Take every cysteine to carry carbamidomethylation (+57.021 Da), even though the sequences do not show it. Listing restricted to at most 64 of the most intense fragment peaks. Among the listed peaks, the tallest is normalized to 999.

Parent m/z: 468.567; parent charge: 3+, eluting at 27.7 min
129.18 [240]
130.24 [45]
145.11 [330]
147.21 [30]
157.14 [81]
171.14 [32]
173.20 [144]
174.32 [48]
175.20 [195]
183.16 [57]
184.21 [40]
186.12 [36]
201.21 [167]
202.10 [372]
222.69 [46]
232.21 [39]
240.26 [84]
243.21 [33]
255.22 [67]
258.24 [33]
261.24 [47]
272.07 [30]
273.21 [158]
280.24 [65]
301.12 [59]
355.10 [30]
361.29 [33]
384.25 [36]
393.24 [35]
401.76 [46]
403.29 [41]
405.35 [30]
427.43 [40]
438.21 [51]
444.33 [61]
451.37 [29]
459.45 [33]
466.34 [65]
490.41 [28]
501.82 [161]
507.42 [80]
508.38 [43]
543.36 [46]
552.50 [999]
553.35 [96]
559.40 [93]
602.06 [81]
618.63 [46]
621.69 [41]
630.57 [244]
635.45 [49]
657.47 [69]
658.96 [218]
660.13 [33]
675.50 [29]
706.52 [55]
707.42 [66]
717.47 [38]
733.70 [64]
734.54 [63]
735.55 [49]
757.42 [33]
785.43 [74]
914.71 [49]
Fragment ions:
y1 175.20
y3 444.33
y4 559.40
y7++ 466.34
y8++ 501.82
y9++ 552.50
y10++ 602.06
y11++ 630.57
y12++ 658.96
b2 145.11
b3 202.10
b4 301.12
y1-H2O 157.14
b5-H2O 384.25
a4 273.21
Candidate peptides: {"SGGVTAEQDDLRR": 0.99}
Modified residues: none | Theoretical neutral mass: 1402.6801 Da | Explained intensity: 54% | Protein match: MurNAc-LAA domain-containing protein (DR_1469, Q9RUC0) | Protein's organism: Deinococcus radiodurans | Precursor neutral mass: 1402.679 Da | Order taken from the database: E7-D9, L11-R12

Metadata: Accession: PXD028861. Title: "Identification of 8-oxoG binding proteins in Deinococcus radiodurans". Organism of origin: Deinococcus radiodurans R1 = ATCC 13939 = DSM 20539. Recorded for this sample: strain: R1 (ATCC 13939); material: whole-cell lysate; genotype: wild type; treatment: 8-oxoG-modified RNA bait; medium: TGY; time: harvested at OD600 0.8; extract: RNA affinity pull-down eluate. Proteolytic enzyme: trypsin. Ions fragmented via HCD. MS2 resolution: low (0.5 m/z tolerance).